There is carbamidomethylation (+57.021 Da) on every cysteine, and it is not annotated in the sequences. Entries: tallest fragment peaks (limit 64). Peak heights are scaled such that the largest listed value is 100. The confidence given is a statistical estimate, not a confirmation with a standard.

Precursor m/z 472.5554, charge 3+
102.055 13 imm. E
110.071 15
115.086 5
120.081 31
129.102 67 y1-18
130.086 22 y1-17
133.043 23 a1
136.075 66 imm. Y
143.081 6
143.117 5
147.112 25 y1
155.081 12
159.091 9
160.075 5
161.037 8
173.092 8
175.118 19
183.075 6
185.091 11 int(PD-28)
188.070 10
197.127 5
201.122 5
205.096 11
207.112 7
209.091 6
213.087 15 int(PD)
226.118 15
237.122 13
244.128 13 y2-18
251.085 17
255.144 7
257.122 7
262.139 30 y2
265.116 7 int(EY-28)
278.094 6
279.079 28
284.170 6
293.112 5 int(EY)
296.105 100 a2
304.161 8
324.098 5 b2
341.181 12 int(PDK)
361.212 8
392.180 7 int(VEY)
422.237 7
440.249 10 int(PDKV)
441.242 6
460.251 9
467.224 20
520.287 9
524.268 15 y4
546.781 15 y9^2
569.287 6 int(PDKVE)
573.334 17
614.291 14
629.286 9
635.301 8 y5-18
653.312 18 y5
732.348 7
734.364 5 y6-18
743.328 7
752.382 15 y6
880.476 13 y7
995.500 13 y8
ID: CYPDKVEYVDK (firm)
Molecular formula: C63H94N14O21S
Calculated monoisotopic mass: 1414.6439 Da
Precursor mass error: +0.4 ppm
Intensity explained: 58%
Cleavages seen: 8 of 10
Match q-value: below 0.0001
From protein: Vacuolar protein sorting-associated protein 35 (MEDL_10912, A0A8S3QNE7)
Residues: 365-375
Precursor neutral mass: 1414.644 Da
Order not fixed by the main ion series: C1-Y2, Y8-V9

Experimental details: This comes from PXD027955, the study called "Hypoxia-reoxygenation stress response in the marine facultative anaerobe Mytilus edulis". Organism of origin: Mytilus edulis. The sample: material: digestive gland mitochondria; extract: phosphoprotein enrichment; treatment: normoxic control. Enzymatic digestion was performed using trypsin. Instrument | Q Exactive.